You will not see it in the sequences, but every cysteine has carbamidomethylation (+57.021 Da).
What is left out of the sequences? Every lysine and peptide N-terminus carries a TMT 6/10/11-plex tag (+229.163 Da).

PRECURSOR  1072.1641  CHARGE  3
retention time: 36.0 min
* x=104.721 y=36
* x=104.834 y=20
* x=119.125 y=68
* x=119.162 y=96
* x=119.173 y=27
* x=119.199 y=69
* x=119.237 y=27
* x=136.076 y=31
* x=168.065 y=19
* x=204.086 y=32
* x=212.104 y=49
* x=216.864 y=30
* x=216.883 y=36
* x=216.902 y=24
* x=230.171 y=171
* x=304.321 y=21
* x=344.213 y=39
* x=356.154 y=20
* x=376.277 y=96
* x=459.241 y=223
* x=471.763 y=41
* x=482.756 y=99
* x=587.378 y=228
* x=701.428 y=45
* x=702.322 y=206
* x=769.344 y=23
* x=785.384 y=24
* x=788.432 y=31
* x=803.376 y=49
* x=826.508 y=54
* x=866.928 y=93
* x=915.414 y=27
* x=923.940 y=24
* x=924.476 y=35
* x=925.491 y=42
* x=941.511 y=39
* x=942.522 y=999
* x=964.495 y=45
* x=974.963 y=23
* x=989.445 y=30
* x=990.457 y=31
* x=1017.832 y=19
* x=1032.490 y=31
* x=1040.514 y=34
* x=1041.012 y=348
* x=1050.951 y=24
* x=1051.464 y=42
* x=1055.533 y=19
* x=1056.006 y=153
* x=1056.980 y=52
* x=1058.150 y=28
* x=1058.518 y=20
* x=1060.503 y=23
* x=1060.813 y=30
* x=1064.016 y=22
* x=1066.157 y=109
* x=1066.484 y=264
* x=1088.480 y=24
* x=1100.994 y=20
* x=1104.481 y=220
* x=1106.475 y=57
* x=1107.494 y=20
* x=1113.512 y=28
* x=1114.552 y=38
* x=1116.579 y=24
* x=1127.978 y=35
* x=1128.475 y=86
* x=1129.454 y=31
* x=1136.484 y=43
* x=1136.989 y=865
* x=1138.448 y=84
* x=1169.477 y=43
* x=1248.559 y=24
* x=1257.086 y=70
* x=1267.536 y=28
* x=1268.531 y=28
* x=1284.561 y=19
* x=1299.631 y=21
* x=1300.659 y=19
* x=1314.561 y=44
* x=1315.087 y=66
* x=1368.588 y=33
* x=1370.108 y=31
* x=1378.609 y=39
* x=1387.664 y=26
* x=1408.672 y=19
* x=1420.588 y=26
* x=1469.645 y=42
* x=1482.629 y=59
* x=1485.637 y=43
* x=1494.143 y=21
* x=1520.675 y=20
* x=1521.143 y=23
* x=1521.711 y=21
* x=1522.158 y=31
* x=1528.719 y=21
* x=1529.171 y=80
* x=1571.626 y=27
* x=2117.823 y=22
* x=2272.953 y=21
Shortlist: unassigned
Neutral mass: 3213.470 Da

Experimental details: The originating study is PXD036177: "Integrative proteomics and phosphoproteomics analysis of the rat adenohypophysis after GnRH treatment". Derived from Rattus norvegicus. The sample: material: adenohypophysis; multiplexed conditions: negative control and GnRH (gonadorelin) treated. Protein cleavage by trypsin. Instrument: Q Exactive HF; fragmentation: HCD.